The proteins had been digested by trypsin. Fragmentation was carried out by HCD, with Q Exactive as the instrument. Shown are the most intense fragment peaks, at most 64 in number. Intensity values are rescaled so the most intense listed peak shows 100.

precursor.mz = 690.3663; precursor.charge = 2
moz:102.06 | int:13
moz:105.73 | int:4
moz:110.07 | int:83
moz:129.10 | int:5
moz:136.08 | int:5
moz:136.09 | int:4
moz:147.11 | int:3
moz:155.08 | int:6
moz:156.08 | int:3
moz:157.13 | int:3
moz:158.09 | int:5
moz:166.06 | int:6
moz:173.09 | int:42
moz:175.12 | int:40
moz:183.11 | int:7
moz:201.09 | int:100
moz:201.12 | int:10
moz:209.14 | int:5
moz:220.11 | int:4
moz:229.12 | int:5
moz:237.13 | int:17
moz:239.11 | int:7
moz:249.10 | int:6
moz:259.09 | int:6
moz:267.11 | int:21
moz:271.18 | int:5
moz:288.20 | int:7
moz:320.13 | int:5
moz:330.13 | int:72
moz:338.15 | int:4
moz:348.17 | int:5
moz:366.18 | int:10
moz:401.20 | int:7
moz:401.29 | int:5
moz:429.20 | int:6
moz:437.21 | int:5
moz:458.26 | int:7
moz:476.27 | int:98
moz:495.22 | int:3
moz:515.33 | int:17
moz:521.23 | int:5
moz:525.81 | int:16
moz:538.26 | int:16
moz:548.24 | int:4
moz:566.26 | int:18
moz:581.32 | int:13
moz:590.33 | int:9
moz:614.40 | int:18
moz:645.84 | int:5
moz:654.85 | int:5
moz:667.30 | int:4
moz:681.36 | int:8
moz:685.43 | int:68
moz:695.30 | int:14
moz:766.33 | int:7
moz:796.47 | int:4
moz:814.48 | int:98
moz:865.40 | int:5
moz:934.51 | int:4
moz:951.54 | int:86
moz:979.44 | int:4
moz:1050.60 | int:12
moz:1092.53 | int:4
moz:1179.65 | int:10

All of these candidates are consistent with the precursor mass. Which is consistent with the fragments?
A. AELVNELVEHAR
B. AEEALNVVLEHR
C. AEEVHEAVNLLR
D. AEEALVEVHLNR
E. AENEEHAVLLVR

Final answer: C, AEEVHEAVNLLR. A count of matched b and y ions gives 5 for A, 8 for B, 23 for C, 8 for D and 5 for E.

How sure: 0.99
Identified fragments:
ion	m/z
b2	201.09
y8++	476.27
y7	814.48
y8	951.54
imm. H	110.07
b3	330.13
y6	685.43
a2	173.09
y1	175.12
HE internal	267.11
b5	566.26
y5	614.40
y4	515.33
VH internal	237.13
b10-NH3++	538.26
y9++	525.81
b6	695.30
imm. E	102.06
y10-H2O++	581.32
y9	1050.60
EVH internal	366.18
EV-CO internal	201.12
y10	1179.65
y10++	590.33
parent-H2O++	681.36
b7	766.33
y2	288.20
a4	401.20
HE-CO internal	239.11
b4	429.20
EE internal	259.09
HE-H2O internal	249.10
y1-NH3	158.09
y11++	654.85
y11-H2O++	645.84
EVH-H2O internal	348.17
EV internal	229.12
VH-CO internal	209.14
b8	865.40
VHEA internal	437.21
y3	401.29
y2-NH3	271.18
HEA-H2O internal	320.13
HEA internal	338.15
b9	979.44
y8-NH3	934.51
b10	1092.53
y7-H2O	796.47
b5-H2O	548.24
a6	667.30
EEVH internal	495.22